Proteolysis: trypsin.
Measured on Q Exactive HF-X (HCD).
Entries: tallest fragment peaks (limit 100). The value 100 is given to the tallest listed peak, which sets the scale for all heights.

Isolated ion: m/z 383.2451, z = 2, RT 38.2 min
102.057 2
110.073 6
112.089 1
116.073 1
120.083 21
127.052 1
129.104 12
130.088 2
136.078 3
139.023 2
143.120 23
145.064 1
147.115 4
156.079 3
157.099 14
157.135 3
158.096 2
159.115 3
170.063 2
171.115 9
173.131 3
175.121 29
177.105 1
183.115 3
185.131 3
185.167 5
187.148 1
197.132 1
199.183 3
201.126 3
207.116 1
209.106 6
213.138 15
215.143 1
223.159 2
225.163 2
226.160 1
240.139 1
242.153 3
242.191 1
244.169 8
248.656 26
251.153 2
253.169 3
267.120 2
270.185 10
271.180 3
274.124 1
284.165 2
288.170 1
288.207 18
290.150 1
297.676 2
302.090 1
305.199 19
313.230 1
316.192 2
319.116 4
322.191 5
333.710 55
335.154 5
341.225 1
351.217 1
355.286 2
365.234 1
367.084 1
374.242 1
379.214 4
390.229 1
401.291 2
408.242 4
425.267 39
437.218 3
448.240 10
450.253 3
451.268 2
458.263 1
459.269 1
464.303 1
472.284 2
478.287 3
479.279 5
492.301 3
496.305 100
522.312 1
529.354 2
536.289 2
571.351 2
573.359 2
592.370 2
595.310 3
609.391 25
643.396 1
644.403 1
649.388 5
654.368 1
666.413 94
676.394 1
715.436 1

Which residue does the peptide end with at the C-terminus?
Arginine, symbol R.

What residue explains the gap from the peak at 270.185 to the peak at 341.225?
The spacing comes out at 71.040. That corresponds to alanine (A), residue mass 71.037.

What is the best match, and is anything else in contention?
GLVAHLR
Probability: 95%

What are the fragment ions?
{"y1": 175.12, "y2": 288.21, "y3": 425.27, "y4": 496.31, "y4++": 248.66, "b2": 171.12, "b3": 270.19, "b4": 341.23, "b5": 478.29, "y1-NH3": 158.10, "y2-NH3": 271.18, "y3-NH3": 408.24, "y4-NH3": 479.28, "b6-H2O": 573.36, "a2": 143.12, "a3": 242.19, "a4": 313.23, "precursor-H2O++": 374.24, "int AHL": 322.19, "imm H": 110.07, "imm R-NH3": 112.09}

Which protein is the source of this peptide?
Transcription antiterminator (RAK27_03210, A0AAW9JMM2, Carnobacterium maltaromaticum), residues 339 to 345.

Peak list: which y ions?
y1, y2, y3 and y4.

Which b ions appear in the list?
b2, b3, b4 and b5.